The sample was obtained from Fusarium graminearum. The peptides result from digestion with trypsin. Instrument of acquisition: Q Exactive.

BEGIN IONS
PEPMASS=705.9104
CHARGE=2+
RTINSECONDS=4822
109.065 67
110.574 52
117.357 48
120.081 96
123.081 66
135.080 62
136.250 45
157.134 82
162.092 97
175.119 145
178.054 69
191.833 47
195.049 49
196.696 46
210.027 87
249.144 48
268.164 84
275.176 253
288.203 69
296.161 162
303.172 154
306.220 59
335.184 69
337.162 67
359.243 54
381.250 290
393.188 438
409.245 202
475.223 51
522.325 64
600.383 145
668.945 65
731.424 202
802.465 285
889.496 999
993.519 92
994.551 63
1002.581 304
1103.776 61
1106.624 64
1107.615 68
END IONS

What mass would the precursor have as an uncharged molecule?
The value is 1409.806 Da, the product of (m/z − 1.00728) and 2.

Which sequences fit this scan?
(pyro)-QLALLSAMQLAIR
Chance of being right: 0.99

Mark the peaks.
889.496  y8
1002.581  y9
381.250  a4
802.465  y7
731.424  y6
409.245  b4
296.161  b3
175.119  y1
600.383  y5
268.164  a3
288.203  y2
522.325  b5
359.243  y3

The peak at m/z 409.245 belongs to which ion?
The peak at m/z 409.245 is b4: the first 4 residues (QLAL), charge 1+.